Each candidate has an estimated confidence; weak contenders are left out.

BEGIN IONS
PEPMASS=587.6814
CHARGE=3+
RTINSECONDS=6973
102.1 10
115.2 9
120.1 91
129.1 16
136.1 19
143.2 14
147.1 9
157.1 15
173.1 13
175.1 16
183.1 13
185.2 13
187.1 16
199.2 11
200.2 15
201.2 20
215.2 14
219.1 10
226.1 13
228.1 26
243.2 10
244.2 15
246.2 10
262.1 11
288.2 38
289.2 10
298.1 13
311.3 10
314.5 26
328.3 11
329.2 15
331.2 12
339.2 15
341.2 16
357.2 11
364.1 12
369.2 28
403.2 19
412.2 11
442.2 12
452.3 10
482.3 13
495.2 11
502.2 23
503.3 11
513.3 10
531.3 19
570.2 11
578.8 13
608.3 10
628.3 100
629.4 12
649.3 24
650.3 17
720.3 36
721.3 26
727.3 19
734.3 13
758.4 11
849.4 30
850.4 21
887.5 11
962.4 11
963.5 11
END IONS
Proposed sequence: INLATLFNFVPTVAIK
How sure: 99%
Other candidates: none found
PTMs: none
Precursor error: -0.7 ppm
Share of listed intensity explained: 31%
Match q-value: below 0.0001
Taxon: Salmonella phage
Stretches of unproven order: I1-N2, L6-N8, T12-V13, A14-I15
Peak assignments: 147.1 y1+, 331.2 y3+, 531.3 y5+, 628.3 y6+, 727.3 y7+, 228.1 b2+, 341.2 b3+, 412.2 b4+, 513.3 b5+, 887.5 b8+, 608.3 b6-H2O+, 495.2 b5-H2O+ or y9++, 120.1 imm F, 629.4 y6+ 13C

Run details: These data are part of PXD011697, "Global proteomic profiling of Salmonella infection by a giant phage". Organism of origin: Salmonella phage SPN3US. The study asks whether mass spectrometry can characterise the proteome of the giant Salmonella phage SPN3US during liquid infection of Salmonella Typhimurium. Cultures were infected with phage or mock-infected with buffer and sampled at several time points after infection. Whole-cell proteins were separated by SDS-PAGE and each lane was cut into slices for LC-MS/MS. Proteolytic enzyme: trypsin. Spectra were acquired on Orbitrap Fusion Lumos. Fragments were measured at unit resolution, so match them within 0.5 m/z.